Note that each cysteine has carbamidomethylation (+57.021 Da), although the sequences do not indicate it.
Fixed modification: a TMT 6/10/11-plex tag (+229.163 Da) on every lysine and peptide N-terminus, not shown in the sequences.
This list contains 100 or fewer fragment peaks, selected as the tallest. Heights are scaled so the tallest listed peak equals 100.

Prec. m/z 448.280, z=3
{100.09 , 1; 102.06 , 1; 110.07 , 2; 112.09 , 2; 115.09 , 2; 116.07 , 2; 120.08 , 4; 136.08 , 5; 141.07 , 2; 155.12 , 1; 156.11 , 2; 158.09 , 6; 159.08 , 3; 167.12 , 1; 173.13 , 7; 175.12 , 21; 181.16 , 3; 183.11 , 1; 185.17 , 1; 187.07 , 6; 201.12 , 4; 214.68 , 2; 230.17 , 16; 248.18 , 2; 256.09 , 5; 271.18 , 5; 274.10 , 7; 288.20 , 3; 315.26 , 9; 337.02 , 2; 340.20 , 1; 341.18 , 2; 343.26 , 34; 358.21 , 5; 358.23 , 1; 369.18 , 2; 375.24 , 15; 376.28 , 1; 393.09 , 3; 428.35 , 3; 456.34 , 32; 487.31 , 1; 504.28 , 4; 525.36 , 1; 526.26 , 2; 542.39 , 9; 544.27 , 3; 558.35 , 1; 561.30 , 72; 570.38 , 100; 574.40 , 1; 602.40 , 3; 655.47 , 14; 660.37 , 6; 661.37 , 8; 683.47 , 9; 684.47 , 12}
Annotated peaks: {"y1": 175.12, "y2": 288.20, "y3": 375.24, "y4": 504.28, "y5": 561.30, "y6": 660.37, "b1": 343.26, "b2": 456.34, "b3": 570.38, "b4": 683.47, "y1-NH3": 158.09, "y2-NH3": 271.18, "y3-NH3": 358.21, "y5-NH3": 544.27, "a1": 315.26, "a2": 428.35, "a3": 542.39, "a4": 655.47, "internal GE-CO": 159.08, "internal SL-CO": 173.13, "internal SL-H2O": 183.11, "internal GE": 187.07, "internal SL": 201.12, "internal GES-H2O": 256.09, "internal GES": 274.10, "imm. E": 102.06, "imm. R-NH3": 112.09, "intact tag": 230.17}
Leading candidate: LINLVGESLR [99%]
PTMs: only the fixed ones | Intensity explained: 85% | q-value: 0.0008 | Protein match: Large proline-rich protein BAG6 (BAG6, P46379) | Order not shown by the fragments: none

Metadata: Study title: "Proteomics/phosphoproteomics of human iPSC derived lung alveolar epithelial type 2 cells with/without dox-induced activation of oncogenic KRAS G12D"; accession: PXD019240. Sample source (organism): Homo sapiens. The proteins were cleaved with trypsin. Data acquired on Q Exactive HF-X. Fragments with a clear isotope pattern were recalculated as singly charged ions.